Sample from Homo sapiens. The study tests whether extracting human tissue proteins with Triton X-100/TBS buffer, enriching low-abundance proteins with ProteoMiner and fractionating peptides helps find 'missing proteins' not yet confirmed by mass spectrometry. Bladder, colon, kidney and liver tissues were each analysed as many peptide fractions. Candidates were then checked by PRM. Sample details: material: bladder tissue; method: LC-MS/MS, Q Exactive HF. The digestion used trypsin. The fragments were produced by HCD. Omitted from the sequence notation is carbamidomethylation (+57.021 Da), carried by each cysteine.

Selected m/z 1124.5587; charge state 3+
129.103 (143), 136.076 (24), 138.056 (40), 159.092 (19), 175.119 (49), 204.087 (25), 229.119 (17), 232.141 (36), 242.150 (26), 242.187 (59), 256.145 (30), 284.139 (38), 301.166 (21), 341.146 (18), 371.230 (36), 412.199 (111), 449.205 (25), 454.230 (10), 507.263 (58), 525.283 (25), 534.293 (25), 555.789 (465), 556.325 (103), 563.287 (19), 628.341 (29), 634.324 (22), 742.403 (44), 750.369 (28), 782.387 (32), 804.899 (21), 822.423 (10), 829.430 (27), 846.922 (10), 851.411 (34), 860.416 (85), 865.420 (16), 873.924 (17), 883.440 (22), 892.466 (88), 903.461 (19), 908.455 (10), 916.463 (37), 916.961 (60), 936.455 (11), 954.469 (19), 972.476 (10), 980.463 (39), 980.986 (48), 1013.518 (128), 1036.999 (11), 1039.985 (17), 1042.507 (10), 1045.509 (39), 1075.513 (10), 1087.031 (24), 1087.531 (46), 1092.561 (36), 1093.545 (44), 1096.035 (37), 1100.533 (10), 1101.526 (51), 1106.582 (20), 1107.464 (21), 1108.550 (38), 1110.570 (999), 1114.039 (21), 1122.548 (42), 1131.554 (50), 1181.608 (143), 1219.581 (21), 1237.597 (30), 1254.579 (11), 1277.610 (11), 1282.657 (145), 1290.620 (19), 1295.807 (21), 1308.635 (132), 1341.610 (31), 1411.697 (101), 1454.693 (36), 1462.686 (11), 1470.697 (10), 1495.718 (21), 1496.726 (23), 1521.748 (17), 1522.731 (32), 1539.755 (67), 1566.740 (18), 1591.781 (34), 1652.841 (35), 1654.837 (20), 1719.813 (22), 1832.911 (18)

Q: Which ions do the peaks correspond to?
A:
  175.119 y1 +R
  232.141 y2 +G
  556.325 y5 +PQV
  742.403 y6 +W
  829.430 y7 +S
  916.463 y8 +S
  1013.518 y9 +P
  507.263 y9^2
  1110.570 y10 +P
  555.789 y10^2
  1181.608 y11 +A
  1282.657 y12 +T
  1411.697 y13 +E
  1539.755 y14 +Q
  1652.841 y15 +I
  242.187 b2 +LK
  371.230 b3 +E
  534.293 b4 +Y
  750.369 b6 +SE
  851.411 b7 +T
  980.463 b8 +E
  1108.550 b9 +K
  1237.597 b10 +E
  1308.635 b11 +A
  1591.781 b13 +PW
  1719.813 b14 +Q
  860.416 b14^2
  1832.911 b15 +I
  916.961 b15^2
  980.986 b16^2 +Q
  1045.509 b17^2 +E
  1096.035 b18^2 +T
  1131.554 b19^2 +A
  1092.561 y10-H2O
  1093.545 y10-NH3
  1521.748 y14-H2O
  1522.731 y14-NH3
  1219.581 b10-H2O
  1290.620 b11-H2O
  972.476 b16-NH3^2
  1036.999 b17-NH3^2
  1087.031 b18-H2O^2
  1122.548 b19-H2O^2
  242.150 internal QI
  256.145 internal PW-CO
  284.139 internal PW
  412.199 internal PWQ
  525.283 internal PWQI
  782.387 internal PWQIQE
  136.076 immonium Y
  159.092 immonium W
  1087.531 b18-H2O^2+i

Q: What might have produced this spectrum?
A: LKEYSETEKEAPWQIQETAPPSSWPQVGR - 0.99

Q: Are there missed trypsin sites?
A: The number of missed sites is 2: after K2 and K9.